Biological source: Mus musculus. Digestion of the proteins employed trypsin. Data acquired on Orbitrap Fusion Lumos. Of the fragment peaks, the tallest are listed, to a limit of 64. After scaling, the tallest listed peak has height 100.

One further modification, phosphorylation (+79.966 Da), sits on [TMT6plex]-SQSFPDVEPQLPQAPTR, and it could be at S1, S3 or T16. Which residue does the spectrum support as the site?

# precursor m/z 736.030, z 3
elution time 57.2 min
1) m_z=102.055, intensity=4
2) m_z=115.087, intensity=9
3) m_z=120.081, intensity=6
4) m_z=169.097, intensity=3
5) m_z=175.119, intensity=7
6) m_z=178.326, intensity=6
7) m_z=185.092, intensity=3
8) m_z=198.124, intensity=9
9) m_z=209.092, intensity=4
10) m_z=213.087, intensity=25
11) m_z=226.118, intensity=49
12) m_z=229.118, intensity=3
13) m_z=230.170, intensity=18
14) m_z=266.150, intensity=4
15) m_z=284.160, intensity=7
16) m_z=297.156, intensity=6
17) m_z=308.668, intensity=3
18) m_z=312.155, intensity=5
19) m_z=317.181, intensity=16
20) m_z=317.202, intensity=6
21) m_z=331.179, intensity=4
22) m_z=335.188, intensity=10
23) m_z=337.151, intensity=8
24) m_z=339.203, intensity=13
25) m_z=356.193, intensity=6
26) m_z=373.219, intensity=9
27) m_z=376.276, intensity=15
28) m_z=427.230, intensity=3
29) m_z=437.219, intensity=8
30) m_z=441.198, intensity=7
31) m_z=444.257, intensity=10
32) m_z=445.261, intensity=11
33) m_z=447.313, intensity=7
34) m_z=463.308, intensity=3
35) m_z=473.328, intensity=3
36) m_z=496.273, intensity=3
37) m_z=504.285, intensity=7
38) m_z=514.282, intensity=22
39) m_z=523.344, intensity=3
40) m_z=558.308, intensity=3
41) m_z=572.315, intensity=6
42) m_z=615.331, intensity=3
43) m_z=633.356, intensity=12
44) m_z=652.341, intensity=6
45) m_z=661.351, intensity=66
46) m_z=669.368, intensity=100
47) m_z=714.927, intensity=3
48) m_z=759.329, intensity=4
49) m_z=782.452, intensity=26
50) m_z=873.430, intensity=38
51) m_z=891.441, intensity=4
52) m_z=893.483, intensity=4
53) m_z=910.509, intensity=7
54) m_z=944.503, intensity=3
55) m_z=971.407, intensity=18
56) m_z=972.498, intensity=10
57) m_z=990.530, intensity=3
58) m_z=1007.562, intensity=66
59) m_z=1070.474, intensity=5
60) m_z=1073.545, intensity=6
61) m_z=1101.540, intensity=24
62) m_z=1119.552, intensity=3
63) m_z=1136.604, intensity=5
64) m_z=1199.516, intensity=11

S3 carries the modification: [TMT6plex]-SQS[Phospho]FPDVEPQLPQAPTR. The modification must be on S3, not on S1, to fit b1 at 317.202 and b2 at 445.261. Putting the modification on S3 matches y6 at 669.368, y7 at 782.452 and y9 at 1007.562; putting it on T16 does not.

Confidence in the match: 99%
Assigned peaks: immonium E at 102.055 | immonium F at 120.081 | int(AP) at 169.097 | y1 at 175.119 | int(PD-CO) at 185.092 | int(PQ-CO) at 198.124 | int(PD) at 213.087 | int(PQ) at 226.118 | int(VE) at 229.118 | whole tag at 230.170 | int(PQA) at 297.156 | int(PDV) at 312.155 | b1 at 317.202 | y6^2+ at 335.188 | int(PQL) at 339.203 | y3-NH3 at 356.193 | y3 at 373.219 | y4-NH3 at 427.230 | int(PDVE) at 441.198 | y4 at 444.257 | b2 at 445.261 | y9^2+ at 504.285 | b3-H3PO4 at 514.282 | y5 at 572.315 | y6-NH3 at 652.341 | b4-H3PO4 at 661.351 | y6 at 669.368 | b4 at 759.329 | y7 at 782.452 | b6-H3PO4 at 873.430 | y8-NH3 at 893.483 | y8 at 910.509 | b6 at 971.407 | b7-H3PO4 at 972.498 | y9-NH3 at 990.530 | y9 at 1007.562 | b7 at 1070.474 | b8-H3PO4 at 1101.540 | y10 at 1136.604 | b8 at 1199.516